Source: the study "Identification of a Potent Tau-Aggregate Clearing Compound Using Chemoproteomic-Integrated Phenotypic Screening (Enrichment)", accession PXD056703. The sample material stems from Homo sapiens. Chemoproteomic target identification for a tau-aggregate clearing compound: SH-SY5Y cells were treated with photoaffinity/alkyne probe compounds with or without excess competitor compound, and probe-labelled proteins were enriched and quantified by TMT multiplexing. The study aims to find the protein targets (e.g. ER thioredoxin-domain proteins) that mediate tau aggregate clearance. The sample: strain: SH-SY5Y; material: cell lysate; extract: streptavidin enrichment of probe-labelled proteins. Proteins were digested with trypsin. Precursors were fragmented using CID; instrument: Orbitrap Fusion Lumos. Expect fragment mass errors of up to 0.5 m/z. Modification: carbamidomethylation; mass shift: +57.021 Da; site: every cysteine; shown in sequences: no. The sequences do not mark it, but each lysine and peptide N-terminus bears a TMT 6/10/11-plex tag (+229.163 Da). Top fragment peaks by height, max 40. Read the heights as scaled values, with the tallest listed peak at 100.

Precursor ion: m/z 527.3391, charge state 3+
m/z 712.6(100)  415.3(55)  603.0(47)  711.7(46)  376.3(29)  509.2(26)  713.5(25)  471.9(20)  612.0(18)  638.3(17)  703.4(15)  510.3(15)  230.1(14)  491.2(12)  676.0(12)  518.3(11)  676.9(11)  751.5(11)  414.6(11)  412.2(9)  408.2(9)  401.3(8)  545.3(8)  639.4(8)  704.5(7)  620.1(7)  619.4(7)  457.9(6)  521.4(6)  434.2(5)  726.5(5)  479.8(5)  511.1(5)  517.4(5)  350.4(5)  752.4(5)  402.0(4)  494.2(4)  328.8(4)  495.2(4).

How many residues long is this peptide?
Residues: 7.

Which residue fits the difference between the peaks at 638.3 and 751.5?
They sit 113.2 apart, and that matches leucine or isoleucine (L/I) (residue mass 113.1).

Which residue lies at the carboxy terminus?
The residue is lysine (K).

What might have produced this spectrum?
LKEIFDK, 98%

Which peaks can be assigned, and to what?
376.3	y1 or y4^2+
415.3	b3^2+
471.9	b4^2+
491.2	y2
521.4	parent-H2O^3+
545.3	b5^2+
603.0	b6^2+
619.4	y6^2+
638.3	y3
639.4	y3 13C
751.5	y4
752.4	y4 13C

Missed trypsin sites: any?
Missed cleavage count: 1; located after K2.

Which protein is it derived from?
mRNA export factor GLE1 (GLE1, Q53GS7), residues 441 to 447; number of other genes with the same peptide: 1.

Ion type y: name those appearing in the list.
y2, y3, y4 and y6.

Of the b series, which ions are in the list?
b3, b4, b5 and b6.